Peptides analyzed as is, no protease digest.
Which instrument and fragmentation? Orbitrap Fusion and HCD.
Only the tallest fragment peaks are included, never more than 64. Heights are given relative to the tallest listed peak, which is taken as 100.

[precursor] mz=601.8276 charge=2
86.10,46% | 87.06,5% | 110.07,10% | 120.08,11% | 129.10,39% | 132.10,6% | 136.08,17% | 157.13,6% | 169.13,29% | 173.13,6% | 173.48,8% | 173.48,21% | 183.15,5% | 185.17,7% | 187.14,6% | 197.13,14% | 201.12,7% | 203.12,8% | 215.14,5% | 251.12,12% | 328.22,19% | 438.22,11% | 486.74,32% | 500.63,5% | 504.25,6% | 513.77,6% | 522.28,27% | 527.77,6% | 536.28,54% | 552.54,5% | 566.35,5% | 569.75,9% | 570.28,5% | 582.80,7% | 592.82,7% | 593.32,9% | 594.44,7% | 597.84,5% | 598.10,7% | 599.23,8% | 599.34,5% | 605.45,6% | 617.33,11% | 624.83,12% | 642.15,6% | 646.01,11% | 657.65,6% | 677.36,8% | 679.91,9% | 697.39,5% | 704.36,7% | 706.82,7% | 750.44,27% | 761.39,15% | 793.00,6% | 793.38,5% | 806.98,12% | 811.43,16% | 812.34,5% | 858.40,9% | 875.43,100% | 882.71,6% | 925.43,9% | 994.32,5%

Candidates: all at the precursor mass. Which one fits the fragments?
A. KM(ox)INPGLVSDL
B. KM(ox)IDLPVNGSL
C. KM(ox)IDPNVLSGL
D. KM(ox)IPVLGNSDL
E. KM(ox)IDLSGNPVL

Select E (KM(ox)IDLSGNPVL). Count of matched b and y ions: 2 for A, 4 for B, 3 for C, 2 for D and 10 for E.

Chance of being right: 0.99
Explained peaks:
mz,ion
875.43,b8
536.28,b10^2
86.10,immonium L/I
486.74,b9^2
169.13,PV-CO internal
328.22,y3
811.43,b8-CH4SO
761.39,b7
197.13,PV internal
617.33,b5
438.22,b8^2
593.32,parent-NH3^2
858.40,b8-NH3
201.12,LS internal
704.36,b6
592.82,parent-H2O^2
527.77,b10-NH3^2
504.25,b4
173.13,LS-CO internal
132.10,y1
87.06,immonium N
697.39,b7-CH4SO